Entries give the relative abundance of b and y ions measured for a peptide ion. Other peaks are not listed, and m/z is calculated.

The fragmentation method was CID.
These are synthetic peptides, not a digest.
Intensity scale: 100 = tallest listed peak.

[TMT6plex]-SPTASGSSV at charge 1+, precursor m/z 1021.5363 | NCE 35
• (705.34,100) y8
• (817.43,82) b7
• (904.46,80) b8
• (673.37,52) b5
• (586.34,45) b4
• (730.39,32) b6
• (515.30,29) b3
• (317.20,17) b1
• (507.24,5) y6
• (414.26,2) b2
• (436.20,2) y5
• (608.29,2) y7

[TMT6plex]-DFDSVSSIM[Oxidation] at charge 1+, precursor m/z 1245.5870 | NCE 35
• (1080.54,100) b8
• (607.29,79) b3
• (967.46,54) b7
• (793.39,51) b5
• (880.42,38) b6
• (694.32,22) b4
• (492.27,5) b2
• (901.40,2) y8

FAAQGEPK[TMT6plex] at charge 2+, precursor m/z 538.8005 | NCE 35
• (473.33,100) y2
• (604.27,45) b6
• (659.39,28) y4
• (429.75,21) y6 2+
• (376.28,15) y1
• (394.23,12) y5 2+
• (418.21,12) b4
• (602.37,9) y3
• (475.23,7) b5
• (219.11,5) b2
• (465.27,5) y7 2+
• (701.33,5) b7
• (290.15,3) b3
• (787.45,3) y5
• (330.20,2) y4 2+
• (858.49,2) y6
• (929.53,1) y7

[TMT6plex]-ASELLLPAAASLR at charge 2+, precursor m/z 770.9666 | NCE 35
• (856.53,100) b6
• (685.40,91) y7
• (743.45,74) b5
• (517.31,48) y5
• (630.37,45) b4
• (798.48,41) y8
• (1024.65,40) y10
• (911.57,38) y9
• (1240.73,31) y12
• (301.21,11) b1
• (1153.69,11) y11
• (388.24,10) b2
• (1095.66,5) b9
• (1166.70,5) b10
• (1366.81,4) b12
• (446.27,3) y4
• (512.83,3) y10 2+
• (517.28,3) b3
• (588.35,3) y6
• (1253.73,3) b11
• (375.24,2) y3
• (288.20,1) y2

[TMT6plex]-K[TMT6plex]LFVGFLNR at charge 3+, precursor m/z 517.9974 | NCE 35
• (575.87,100) b6 2+
• (424.29,94) b3 2+
• (632.42,69) b7 2+
• (689.44,48) b8 2+
• (473.83,47) b4 2+
• (350.76,39) b2 2+
• (606.34,38) y5
• (502.34,36) b5 2+
• (705.40,29) y6
• (294.22,28) b1 2+
• (175.12,22) y1
• (852.47,17) y7
• (700.51,12) b2
• (965.56,11) y8
• (426.74,10) y7 2+
• (402.25,6) y3
• (549.31,6) y4
• (483.28,4) y8 2+
• (587.43,3) b1
• (847.58,3) b3
• (289.16,2) y2
• (353.21,1) y6 2+
• (946.65,1) b4
• (1003.67,1) b5
• (1150.74,1) b6

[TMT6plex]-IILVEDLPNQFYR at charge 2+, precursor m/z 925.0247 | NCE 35
• (937.49,100) y7
• (912.56,56) b6
• (569.42,30) b3
• (824.40,29) y6
• (456.34,25) b2
• (1506.80,25) y12
• (1025.64,24) b7
• (1181.56,24) y9
• (1280.63,23) y10
• (668.49,22) b4
• (1393.71,22) y11
• (343.25,19) b1
• (797.53,15) b5
• (1052.52,15) y8
• (485.25,2) y3
• (613.31,2) y4
• (640.82,2) y10 2+
• (727.35,2) y5
• (1364.80,2) b10
• (1511.87,2) b11
• (1674.93,2) b12
• (1236.74,1) b9

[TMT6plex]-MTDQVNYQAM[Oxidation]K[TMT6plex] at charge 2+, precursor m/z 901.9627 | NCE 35
• (577.29,100) b3
• (1226.64,52) y8
• (885.47,29) y5
• (705.34,23) b4
• (804.41,21) b5
• (1209.58,21) b8
• (376.28,19) y1
• (999.51,19) y6
• (918.46,14) b6
• (594.35,13) y3
• (1081.52,13) b7
• (361.21,10) b1
• (523.31,10) y2
• (1280.61,10) b9
• (722.41,9) y4
• (1427.65,9) b10
• (1442.71,9) y10
• (1098.58,8) y7
• (462.26,6) b2
• (1341.67,6) y9
• (721.86,2) y10 2+
• (549.79,1) y7 2+
• (671.34,1) y9 2+

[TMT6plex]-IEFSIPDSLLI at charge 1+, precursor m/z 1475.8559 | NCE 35
• (819.48,100) b5
• (1031.56,86) b7
• (706.40,81) b4
• (1231.68,48) b9
• (619.37,45) b3
• (1344.76,35) b10
• (1118.59,34) b8
• (1004.57,22) y9
• (472.30,18) b2
• (657.38,18) y6
• (560.33,5) y5
• (857.50,4) y8
• (916.53,4) b6
• (445.30,2) y4
• (770.47,2) y7
• (1133.61,2) y10

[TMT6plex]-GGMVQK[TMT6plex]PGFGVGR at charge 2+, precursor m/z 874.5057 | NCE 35
• (689.37,100) y7
• (1059.64,61) b6
• (702.38,39) b5
• (787.45,39) b12 2+
• (475.25,28) b3
• (1174.69,25) y9
• (1046.63,23) y8
• (574.32,22) b4
• (702.90,18) y11 2+
• (709.40,18) b10 2+
• (1573.89,18) b12
• (530.32,17) b6 2+
• (637.38,15) y10 2+
• (1273.76,15) y10
• (1156.69,13) b7
• (388.23,11) y4
• (731.41,11) y12 2+
• (1461.82,10) y12
• (587.85,9) y9 2+
• (592.32,9) y6
• (758.94,9) b11 2+
• (344.21,8) b2
• (287.19,7) b1
• (1360.78,7) b9
• (1213.71,6) b8
• (578.85,5) b7 2+
• (535.30,4) y5
• (1417.80,4) b10
• (331.21,3) y3
• (345.19,2) y7 2+
• (1516.87,1) b11

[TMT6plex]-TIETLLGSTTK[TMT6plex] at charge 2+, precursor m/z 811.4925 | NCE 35
• (722.42,100) y5
• (900.56,65) b6
• (787.48,58) b5
• (835.51,54) y6
• (573.34,38) b3
• (1049.64,35) y8
• (674.39,32) b4
• (665.40,29) y4
• (1178.68,23) y9
• (948.59,19) y7
• (957.58,19) b7
• (578.37,17) y3
• (331.22,16) b1
• (376.28,16) y1
• (477.32,16) y2
• (444.30,15) b2
• (1291.77,13) y10
• (1044.61,11) b8
• (646.39,4) y10 2+
• (1145.66,4) b9
• (1246.71,4) b10

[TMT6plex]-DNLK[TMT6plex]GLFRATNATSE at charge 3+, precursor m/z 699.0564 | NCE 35
• (875.99,100) y14 2+
• (845.00,52) b11 2+
• (880.51,51) b12 2+
• (931.04,51) b13 2+
• (345.20,35) b1
• (623.88,27) b7 2+
• (465.29,24) b4 2+
• (974.55,24) b14 2+
• (550.35,20) b6 2+
• (493.81,14) b5 2+
• (818.96,13) y13 2+
• (235.09,12) y2
• (622.27,11) y6
• (1166.58,10) y11
• (459.24,7) b2
• (572.32,7) b3
• (787.97,7) b10 2+
• (996.47,7) y9
• (849.41,5) y8
• (929.58,5) b4
• (762.42,4) y12 2+
• (701.93,3) b8 2+
• (737.45,3) b9 2+
• (336.14,2) y3
• (583.79,2) y11 2+
• (986.60,2) b5
• (1109.56,2) y10
• (1246.76,2) b7
• (498.74,1) y9 2+
• (555.28,1) y10 2+

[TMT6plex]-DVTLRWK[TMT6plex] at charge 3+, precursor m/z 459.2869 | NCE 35
• (516.33,100) y6 2+
• (444.27,71) b2
• (407.75,56) b5 2+
• (562.36,54) y2
• (376.28,43) y1
• (345.20,34) b1
• (545.31,29) b3
• (416.27,13) y4 2+
• (500.79,12) b6 2+
• (658.40,11) b4
• (466.80,4) y5 2+
• (359.73,3) y3 2+
• (188.64,2) y1 2+
• (281.68,2) y2 2+
• (814.50,2) b5